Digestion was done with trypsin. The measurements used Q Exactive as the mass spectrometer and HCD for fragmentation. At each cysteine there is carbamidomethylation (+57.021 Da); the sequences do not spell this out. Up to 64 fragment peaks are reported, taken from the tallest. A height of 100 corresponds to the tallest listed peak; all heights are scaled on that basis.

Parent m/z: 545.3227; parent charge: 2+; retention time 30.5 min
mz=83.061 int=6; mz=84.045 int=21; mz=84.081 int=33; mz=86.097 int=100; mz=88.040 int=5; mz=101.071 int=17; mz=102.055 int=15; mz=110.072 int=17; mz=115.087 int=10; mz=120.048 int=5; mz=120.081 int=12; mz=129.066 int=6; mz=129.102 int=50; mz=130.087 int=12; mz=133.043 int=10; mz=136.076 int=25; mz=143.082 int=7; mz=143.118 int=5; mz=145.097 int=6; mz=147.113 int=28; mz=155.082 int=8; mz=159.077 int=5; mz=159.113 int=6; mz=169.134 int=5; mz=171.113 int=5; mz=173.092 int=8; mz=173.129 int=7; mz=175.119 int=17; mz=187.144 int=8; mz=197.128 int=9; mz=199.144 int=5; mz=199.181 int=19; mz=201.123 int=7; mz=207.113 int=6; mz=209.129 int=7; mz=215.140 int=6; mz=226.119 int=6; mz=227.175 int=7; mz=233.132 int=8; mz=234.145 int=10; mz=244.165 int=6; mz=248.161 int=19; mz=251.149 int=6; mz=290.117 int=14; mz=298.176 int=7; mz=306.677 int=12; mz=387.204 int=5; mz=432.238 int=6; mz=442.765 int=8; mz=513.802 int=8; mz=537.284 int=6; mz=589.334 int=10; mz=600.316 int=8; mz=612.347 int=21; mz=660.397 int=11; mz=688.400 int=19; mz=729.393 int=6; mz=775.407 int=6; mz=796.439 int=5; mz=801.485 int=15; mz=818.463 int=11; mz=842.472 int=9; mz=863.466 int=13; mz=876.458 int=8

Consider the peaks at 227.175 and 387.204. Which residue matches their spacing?
Here the gap is 160.029, a match for cysteine (C) with carbamidomethylation with its residue mass of 160.031.

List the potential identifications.
#1 LLCVIKDTK (prob. 0.99)

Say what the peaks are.
147.113 is y1, 248.161 is y2, 863.466 is y7, 432.238 is y7^2+, 227.175 is b2, 387.204 is b3, 129.102 is y1-18, 130.087 is y1-17, 199.181 is a2, 84.081 is imm(K-17), 86.097 is imm(L/I), 88.040 is imm(D), 133.043 is imm(C(cam))
Likely also present: AAM(+15.99)IVNQLSK (2+, m/z 545.80): 143.082 is b2, 234.145 is y2, 290.117 is b3, 589.334 is y5, 688.400 is y6, 801.485 is y7